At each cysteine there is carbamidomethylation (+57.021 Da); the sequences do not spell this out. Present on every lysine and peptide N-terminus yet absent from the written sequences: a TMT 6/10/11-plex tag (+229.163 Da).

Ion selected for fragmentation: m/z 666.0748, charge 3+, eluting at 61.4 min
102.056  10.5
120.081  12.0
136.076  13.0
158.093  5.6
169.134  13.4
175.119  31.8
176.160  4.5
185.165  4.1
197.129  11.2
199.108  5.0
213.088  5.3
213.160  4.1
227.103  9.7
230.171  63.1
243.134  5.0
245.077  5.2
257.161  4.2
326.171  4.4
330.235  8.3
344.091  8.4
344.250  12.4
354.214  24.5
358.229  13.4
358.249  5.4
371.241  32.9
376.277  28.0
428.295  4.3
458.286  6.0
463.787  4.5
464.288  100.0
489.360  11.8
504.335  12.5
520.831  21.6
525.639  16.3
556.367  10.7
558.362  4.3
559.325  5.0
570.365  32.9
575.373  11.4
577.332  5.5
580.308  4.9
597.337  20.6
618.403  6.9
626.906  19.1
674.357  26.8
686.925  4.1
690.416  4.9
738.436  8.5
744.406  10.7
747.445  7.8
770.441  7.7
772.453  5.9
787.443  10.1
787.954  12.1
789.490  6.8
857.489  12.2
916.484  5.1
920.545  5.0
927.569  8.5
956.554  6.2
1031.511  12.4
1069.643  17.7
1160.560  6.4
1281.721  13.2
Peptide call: QKPDIVLFPEPVR 0.99
PTMs: only the fixed ones
Chemical formula: C88[13C]8H156N20[15N]2O23
Precursor mass error: +5.2 ppm
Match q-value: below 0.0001
From protein: Titin (Ttn, A2ASS6)
Protein positions: 1845-1857
Species: Mus musculus
Annotated peaks:
  102.06 E immonium
  120.08 F immonium
  158.09 y1-NH3
  169.13 int PV-CO
  175.12 y1
  185.17 int IV-CO
  197.13 int PV
  199.11 int PE-CO
  213.09 int PD
  213.16 int IV
  227.10 int PE
  230.17 cleaved tag
  257.16 y2-NH3
  326.17 int PDI
  330.24 a1
  354.21 y3-NH3
  358.23 b1
  358.25 b2++
  371.24 y3
  464.29 b4++
  520.83 b5++
  570.37 b6++
  580.31 y5-NH3
  597.34 y5
  626.91 b7++
  744.41 y6
  857.49 y7
  927.57 b4
  956.55 y8
  1069.64 y9
  1281.72 y11

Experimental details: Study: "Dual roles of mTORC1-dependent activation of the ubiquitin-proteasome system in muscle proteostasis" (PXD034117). Origin (species): Mus musculus. Sample conditions: material: skeletal muscle. The peptides come from proteins digested with trypsin. Spectrometer: Q Exactive HF.